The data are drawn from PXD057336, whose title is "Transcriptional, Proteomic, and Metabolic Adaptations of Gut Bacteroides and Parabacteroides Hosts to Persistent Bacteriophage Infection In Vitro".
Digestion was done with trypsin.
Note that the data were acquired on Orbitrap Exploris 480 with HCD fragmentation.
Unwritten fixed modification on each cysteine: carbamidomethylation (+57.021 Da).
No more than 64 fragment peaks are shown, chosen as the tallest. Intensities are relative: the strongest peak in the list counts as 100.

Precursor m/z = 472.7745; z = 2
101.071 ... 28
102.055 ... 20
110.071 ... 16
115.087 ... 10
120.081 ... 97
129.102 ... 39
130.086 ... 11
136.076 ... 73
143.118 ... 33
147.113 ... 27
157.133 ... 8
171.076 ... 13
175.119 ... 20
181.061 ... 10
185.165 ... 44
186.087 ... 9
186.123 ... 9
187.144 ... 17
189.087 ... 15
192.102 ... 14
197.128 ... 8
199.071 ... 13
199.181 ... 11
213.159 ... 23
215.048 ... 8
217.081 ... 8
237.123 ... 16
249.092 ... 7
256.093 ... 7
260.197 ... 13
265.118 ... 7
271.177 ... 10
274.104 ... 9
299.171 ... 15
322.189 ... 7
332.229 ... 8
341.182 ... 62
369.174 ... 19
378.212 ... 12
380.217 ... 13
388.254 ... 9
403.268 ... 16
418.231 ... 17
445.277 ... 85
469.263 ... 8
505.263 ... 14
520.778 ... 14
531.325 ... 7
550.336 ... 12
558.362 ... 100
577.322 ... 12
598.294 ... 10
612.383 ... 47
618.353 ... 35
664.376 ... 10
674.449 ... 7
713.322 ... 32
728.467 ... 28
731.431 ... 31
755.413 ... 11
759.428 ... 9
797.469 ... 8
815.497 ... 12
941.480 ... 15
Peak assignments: 102.055 a1 | 129.102 y1-H2O | 130.086 y1-NH3 | 147.113 y1 | 186.087 int(GGA) | 189.087 a2 | 199.071 b2-H2O | 217.081 b2 | 256.093 b3-H2O | 260.197 y2 | 274.104 b3 | 299.171 int(IGGA) | 369.174 b4-H2O | 388.254 y4 | 445.277 y5 | 558.362 y6 | 728.467 y8 | 815.497 y9
Peptide: ESGIIGGALK
P(correct): 0.99
Modifications: none; Chemical formula: C41H73N11O14; Calculated monoisotopic mass: 943.5338 Da; Matched intensity: 33%; Bond coverage: 8 of 9; Precursor neutral mass: 943.534 Da
Another precursor seems to contribute: YTLVDAHSATALR (3+), giving 175.119 y1 | 265.118 b2 | 531.325 y5 | 618.353 y6 | 755.413 y7 | 941.480 y9